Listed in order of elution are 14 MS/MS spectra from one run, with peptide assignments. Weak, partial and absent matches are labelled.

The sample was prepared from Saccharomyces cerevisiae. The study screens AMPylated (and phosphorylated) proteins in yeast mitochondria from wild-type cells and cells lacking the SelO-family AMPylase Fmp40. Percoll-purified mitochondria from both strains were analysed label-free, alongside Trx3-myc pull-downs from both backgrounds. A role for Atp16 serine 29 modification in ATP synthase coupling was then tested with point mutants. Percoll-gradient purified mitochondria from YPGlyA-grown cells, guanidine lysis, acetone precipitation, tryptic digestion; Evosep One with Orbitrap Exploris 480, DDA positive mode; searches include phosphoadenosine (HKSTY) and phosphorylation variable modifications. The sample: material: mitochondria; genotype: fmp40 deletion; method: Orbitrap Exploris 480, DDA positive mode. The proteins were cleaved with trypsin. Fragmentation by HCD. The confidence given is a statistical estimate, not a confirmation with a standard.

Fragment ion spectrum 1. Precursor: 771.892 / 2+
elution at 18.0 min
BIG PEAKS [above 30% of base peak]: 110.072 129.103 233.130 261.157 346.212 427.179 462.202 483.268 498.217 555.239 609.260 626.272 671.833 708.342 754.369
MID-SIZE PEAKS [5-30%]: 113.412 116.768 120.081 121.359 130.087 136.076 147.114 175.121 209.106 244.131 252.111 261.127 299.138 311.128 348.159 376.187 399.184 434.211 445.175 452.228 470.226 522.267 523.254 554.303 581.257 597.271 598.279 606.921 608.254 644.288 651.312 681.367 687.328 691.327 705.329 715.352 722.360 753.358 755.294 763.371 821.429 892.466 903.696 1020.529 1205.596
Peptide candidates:
1. LSHNQQLAQFN(deam)NK, 95%
Species: Saccharomyces cerevisiae
Peak assignments: 110.072 imm(H), 120.081 imm(F), 129.103 y1-H2O+, 130.087 y1-NH3+, 147.114 y1+, 244.131 y2-NH3+, 261.157 y2+, 376.187 y3+, 434.211 b4-H2O+, 452.228 b4+, 462.202 internal-AQFN(deam), 523.254 y4+, 651.312 y5+, 671.833 y11++, 691.327 b6-NH3+, 705.329 y6-NH3+, 708.342 b6+, 715.352 y12++, 722.360 y6+, 763.371 prec-NH3++, 821.429 b7+, 892.466 b8+, 1020.529 b9+, 1205.596 y10+

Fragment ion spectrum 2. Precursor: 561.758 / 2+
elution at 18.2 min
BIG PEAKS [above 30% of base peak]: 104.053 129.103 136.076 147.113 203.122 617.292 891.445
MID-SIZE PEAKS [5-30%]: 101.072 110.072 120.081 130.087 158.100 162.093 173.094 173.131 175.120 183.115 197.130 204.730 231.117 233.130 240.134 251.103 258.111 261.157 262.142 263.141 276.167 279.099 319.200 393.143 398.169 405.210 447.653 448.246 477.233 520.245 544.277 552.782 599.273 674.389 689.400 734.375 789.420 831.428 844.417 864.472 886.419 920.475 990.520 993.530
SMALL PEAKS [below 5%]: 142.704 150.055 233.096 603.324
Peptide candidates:
1. YDNLPN(deam)TER, 99%
Species: Saccharomyces cerevisiae
Peak assignments: 136.076 imm(Y), 175.120 y1+, 251.103 a2+, 279.099 b2+, 393.143 b3+, 405.210 y3+, 520.245 y4+, 617.292 y5+, 844.417 y7+

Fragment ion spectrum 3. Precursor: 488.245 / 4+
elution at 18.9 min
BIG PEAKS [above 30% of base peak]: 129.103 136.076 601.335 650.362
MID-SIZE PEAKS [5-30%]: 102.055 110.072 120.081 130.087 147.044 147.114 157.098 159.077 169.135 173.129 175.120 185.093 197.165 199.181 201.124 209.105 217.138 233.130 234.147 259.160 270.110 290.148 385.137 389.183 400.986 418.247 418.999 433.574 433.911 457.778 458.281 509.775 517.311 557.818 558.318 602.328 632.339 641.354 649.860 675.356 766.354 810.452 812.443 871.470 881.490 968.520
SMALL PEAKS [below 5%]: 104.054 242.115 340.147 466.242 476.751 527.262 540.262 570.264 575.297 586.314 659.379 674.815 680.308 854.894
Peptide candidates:
1. KILDEDHYGM(ox)VDVKDR as its M+1 isotope, 85%
Species: Saccharomyces cerevisiae
Peak assignments: 102.055 imm(E), 104.054 imm(M), 110.072 imm(H), 136.076 imm(Y), 169.135 b3-H2O++, 175.120 y1+, 259.160 y4++, 290.148 y2+, 418.247 y3+, 517.311 y4+, 527.262 b9-H2O++, 632.339 y5+, 871.470 y8-CH4SO+

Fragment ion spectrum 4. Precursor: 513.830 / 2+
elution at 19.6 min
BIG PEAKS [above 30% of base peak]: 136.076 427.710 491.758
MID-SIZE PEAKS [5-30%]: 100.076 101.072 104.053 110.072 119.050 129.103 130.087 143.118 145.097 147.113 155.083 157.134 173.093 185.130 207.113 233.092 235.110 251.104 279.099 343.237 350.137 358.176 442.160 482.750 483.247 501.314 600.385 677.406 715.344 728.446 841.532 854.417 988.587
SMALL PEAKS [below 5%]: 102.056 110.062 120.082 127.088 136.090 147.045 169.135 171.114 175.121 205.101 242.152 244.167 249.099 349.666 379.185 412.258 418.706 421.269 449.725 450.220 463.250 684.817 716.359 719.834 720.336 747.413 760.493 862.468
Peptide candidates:
1. LALQVTKPR as its M+1 isotope, 80%
Peak assignments: 101.072 imm(Q), 157.134 a2+, 175.121 y1+, 185.130 b2+, 421.269 y7++, 501.314 y4+, 600.385 y5+, 728.446 y6+, 841.532 y7+

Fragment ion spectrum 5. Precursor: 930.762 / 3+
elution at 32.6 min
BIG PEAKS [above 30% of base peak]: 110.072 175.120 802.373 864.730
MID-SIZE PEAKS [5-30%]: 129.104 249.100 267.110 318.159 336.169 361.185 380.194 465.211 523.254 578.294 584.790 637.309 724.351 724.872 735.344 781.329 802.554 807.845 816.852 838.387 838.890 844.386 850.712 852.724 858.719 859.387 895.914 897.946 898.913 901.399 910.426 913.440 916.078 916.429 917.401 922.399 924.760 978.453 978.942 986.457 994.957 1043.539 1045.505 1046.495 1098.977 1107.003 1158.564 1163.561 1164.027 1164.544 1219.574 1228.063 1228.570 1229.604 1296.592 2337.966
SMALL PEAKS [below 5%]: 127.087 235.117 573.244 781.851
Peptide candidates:
1. TPHEIQEANSVDMSALKDPQTDADR plus a sodium ion in place of a proton (+21.982 Da), site not determined, 90%
Species: Saccharomyces cerevisiae
Peak assignments: 110.072 imm(H), 175.120 y1+, 249.100 internal-HE-H2O, 267.110 internal-HE, 318.159 b3-H2O+, 336.169 b3+, 361.185 y3+, 380.194 internal-HEI, 465.211 b4+, 523.254 y9++, 578.294 b5+, 724.351 y13++, 781.329 b14++, 781.851 y14++, 802.373 y7+, 807.845 b15-H2O++, 816.852 b15++, 864.730 y23+++, 917.401 y8+, 924.760 prec-H2O+++, 986.457 b18-NH3++, 994.957 b18++, 1045.505 y9+, 1107.003 y20++, 1158.564 y10+, 1228.063 y22++, 1228.570 b11+, 1229.604 y11+, 1296.592 y23++

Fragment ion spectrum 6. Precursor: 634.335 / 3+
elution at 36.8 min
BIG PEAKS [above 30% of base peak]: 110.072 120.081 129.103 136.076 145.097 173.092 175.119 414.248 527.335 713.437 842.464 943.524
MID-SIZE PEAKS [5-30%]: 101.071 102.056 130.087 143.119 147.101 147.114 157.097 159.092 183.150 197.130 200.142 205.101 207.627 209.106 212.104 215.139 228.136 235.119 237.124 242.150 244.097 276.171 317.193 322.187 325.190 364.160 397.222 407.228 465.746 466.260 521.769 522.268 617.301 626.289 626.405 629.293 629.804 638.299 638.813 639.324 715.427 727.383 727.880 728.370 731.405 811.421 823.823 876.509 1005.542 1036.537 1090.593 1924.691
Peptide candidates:
1. TAFKPHEFTESVLPAAR, 75%
Peak assignments: 102.056 imm(E), 110.072 imm(H), 120.081 imm(F), 145.097 a2+, 173.092 b2+, 175.119 y1+, 207.627 y4++, 235.119 internal-PH, 276.171 internal-FK, 317.193 y3+, 364.160 internal-PHE, 397.222 y4-NH3+, 414.248 y4+, 527.335 y5+, 626.405 y6+, 629.293 b11-H2O++, 638.299 b11++, 713.437 y7+, 727.383 y13++, 727.880 y13++ 13C, 811.421 b7+, 842.464 y8+, 943.524 y9+, 1090.593 y10+

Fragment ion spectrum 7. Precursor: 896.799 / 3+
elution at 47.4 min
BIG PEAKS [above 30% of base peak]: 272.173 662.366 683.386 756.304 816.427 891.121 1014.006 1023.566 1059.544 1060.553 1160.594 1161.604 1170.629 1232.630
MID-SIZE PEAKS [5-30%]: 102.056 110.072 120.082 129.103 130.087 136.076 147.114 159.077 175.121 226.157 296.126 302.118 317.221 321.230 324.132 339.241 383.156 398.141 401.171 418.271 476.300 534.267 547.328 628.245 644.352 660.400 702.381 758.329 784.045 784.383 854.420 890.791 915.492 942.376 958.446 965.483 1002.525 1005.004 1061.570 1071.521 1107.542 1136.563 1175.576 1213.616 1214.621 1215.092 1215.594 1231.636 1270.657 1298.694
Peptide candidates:
1. KPIHADPPSFAEQSTSAEILETGIK plus a sodium ion in place of a proton (+21.982 Da), site not determined, 90%
Species: Saccharomyces cerevisiae
Peak assignments: 102.056 imm(E), 110.072 imm(H), 120.082 imm(F), 129.103 y1-H2O+, 130.087 y1-NH3+, 147.114 y1+, 159.077 internal-SA, 226.157 b2+, 317.221 y3+, 321.230 b3-H2O+, 324.132 internal-HAD, 339.241 b3+, 418.271 y4+, 476.300 b4+, 534.267 internal-PIHAD, 644.352 b6-H2O+, 660.400 y6+, 662.366 b6+, 784.045 y22+++, 784.383 y22+++ 13C, 890.791 prec-H2O+++, 891.121 prec-NH3+++, 958.446 b18++, 965.483 y18++, 1005.004 y19-H2O++, 1014.006 y19++, 1071.521 b20++, 1161.604 b11+, 1175.576 y22++, 1215.092 b23++, 1215.594 b23++ 13C, 1231.636 y12-NH3+, 1232.630 y12-NH3+ 13C

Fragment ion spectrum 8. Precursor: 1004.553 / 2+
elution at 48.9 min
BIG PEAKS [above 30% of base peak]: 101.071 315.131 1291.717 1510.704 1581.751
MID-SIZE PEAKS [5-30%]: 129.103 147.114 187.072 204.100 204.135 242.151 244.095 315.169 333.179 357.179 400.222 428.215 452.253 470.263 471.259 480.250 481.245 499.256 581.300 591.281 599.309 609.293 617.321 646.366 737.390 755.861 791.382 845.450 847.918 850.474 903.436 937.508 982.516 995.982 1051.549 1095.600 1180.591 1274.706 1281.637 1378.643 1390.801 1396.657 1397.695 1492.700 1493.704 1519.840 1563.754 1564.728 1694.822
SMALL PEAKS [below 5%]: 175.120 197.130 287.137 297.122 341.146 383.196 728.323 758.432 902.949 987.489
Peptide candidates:
1. ATTTLEVPVLHSGQEVGIR as its M+1 isotope, 90%
Species: Saccharomyces cerevisiae
Peak assignments: 101.071 imm(Q), 175.120 y1+, 297.122 internal-GQE-H2O, 315.131 internal-GQE, 357.179 b4-H2O+, 470.263 b5-H2O+, 599.309 b6-H2O+, 617.321 b6+, 646.366 y12++, 758.432 y7+, 845.450 y8+, 982.516 y9+, 1095.600 y10+, 1274.706 y12-NH3+, 1291.717 y12+, 1390.801 y13+, 1519.840 y14+

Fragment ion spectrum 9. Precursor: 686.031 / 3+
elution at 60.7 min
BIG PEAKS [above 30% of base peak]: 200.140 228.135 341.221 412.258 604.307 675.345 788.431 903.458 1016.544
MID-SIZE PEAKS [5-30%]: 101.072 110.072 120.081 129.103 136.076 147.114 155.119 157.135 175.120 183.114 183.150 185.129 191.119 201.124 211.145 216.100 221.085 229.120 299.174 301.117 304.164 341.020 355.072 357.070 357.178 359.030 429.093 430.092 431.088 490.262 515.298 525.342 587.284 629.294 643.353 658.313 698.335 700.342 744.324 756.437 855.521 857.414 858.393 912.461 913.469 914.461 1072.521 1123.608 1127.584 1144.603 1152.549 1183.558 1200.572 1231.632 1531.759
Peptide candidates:
1. NILAIN(deam)GQSQLDIANSVER, 95%
Species: Saccharomyces cerevisiae
Peak assignments: 101.072 imm(Q), 157.135 internal-LA-CO, 175.120 y1+, 185.129 internal-LA, 200.140 a2+, 201.124 internal-IN(deam)-CO, 216.100 internal-QS, 228.135 b2+, 229.120 internal-IN(deam), 299.174 internal-IAN, 301.117 internal-N(deam)GQ, 304.164 y2+, 341.221 b3+, 357.178 internal-QLD, 412.258 b4+, 490.262 y4+, 525.342 b5+, 587.284 y5-NH3+, 604.307 y5+, 658.313 y6-NH3+, 675.345 y6+, 700.342 y13-NH3++, 788.431 y7+, 903.458 y8+, 1016.544 y9+, 1127.584 y10-NH3+, 1144.603 y10+, 1231.632 y11+

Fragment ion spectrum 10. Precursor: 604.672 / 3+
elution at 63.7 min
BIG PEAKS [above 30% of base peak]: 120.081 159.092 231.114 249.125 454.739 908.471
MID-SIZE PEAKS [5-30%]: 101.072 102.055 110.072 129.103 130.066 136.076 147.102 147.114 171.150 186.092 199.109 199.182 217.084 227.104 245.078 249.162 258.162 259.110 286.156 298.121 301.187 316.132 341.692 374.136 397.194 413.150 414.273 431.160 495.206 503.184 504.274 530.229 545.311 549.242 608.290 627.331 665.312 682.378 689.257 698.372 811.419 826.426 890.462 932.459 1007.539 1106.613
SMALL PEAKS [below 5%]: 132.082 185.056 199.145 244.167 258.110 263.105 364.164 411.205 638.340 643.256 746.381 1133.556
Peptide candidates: none found

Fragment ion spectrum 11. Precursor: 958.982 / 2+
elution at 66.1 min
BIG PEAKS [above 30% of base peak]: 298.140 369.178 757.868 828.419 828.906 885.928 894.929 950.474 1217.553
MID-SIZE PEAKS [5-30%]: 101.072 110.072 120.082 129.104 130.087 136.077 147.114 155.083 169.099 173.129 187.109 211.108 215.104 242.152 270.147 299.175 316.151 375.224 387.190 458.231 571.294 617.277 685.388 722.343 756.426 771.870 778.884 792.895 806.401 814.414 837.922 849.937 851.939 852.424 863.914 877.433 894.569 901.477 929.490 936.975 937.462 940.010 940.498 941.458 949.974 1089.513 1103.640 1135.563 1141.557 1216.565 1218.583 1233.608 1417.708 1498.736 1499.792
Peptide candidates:
1. DVTAIFEPLHAPNVIDK and a potassium ion in place of a proton (+37.956 Da), position not fixed by the fragments, 90%
Species: Saccharomyces cerevisiae
Peak assignments: 110.072 imm(H), 120.082 imm(F), 129.104 y1-H2O+, 130.087 y1-NH3+, 147.114 y1+, 169.099 internal-AP, 187.109 a2+, 215.104 b2+, 298.140 b3-H2O+, 316.151 b3+, 369.178 b4-H2O+, 375.224 y3+, 387.190 b4+, 685.388 y6+, 722.343 b13++, 756.426 y7+, 771.870 b14++, 792.895 y14-NH3++, 828.419 b15++, 851.939 y15++, 877.433 b16-NH3++, 885.928 b16++, 901.477 y16++, 949.974 prec-H2O++, 950.474 prec-NH3++, 1103.640 y10+, 1417.708 y12+

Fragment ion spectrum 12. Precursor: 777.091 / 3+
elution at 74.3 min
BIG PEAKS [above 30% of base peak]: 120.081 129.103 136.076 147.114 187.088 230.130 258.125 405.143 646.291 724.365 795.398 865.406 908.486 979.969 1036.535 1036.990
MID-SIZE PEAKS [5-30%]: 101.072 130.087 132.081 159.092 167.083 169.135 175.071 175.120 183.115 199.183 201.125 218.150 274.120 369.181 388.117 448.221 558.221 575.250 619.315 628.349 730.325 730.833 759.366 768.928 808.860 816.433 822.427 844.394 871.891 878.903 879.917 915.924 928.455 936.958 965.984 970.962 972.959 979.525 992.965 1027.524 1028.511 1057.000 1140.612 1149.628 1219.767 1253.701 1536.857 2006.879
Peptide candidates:
1. KYNWSLPSVLLVYREEGFK as its M+1 isotope, 90%
Species: Saccharomyces cerevisiae
Peak assignments: 120.081 imm(F), 129.103 y1-H2O+, 130.087 y1-NH3+, 136.076 imm(Y), 147.114 y1+, 159.092 imm(W), 768.928 y13++, 928.455 y7+, 1027.524 y8+, 1140.612 y9+, 1253.701 y10+, 1536.857 y13+

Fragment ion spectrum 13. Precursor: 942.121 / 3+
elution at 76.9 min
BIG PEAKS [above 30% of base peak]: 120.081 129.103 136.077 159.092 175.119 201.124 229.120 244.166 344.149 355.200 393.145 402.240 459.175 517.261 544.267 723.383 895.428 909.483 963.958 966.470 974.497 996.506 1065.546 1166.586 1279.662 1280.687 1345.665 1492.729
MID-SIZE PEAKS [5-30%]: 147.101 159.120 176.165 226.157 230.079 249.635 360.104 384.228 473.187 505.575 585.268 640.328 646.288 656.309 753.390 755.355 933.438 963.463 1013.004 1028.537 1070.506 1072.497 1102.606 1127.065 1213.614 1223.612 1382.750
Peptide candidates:
1. VEDDLLDVFNSSMEQKPVNFN(deam)GTPK, 98%
Species: Saccharomyces cerevisiae
Peak assignments: 120.081 imm(F), 129.103 y1-H2O+, 201.124 a2+, 226.157 y2-H2O+, 229.120 b2+, 244.166 y2+, 344.149 b3+, 360.104 internal-EDD, 384.228 y4-H2O+, 402.240 y4+, 459.175 b4+, 473.187 internal-EDDL, 517.261 y5+, 963.463 y17++, 963.958 y17++ 13C, 974.497 y9+, 1013.004 y18++, 1070.506 y19++, 1072.497 b19-NH3++, 1102.606 y10+, 1127.065 y20++, 1213.614 y11-NH3+

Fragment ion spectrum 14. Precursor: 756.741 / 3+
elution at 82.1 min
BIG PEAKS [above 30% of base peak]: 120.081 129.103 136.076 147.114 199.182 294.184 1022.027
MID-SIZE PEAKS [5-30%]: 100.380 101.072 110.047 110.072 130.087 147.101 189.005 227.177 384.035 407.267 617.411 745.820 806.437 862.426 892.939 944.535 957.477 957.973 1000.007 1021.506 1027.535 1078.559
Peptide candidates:
1. ILKEEGIGSFYSGFTPILFK with a sodium ion in place of a proton (+21.982 Da); the site is not settled, 40%
Peak assignments: 120.081 imm(F), 129.103 y1-H2O+, 130.087 y1-NH3+, 136.076 imm(Y), 147.114 y1+, 199.182 a2+, 227.177 b2+, 294.184 y2+, 407.267 y3+, 617.411 y5+, 892.939 y16++, 957.477 y17++, 957.973 y17++ 13C, 1021.506 y18++, 1078.559 b10-H2O+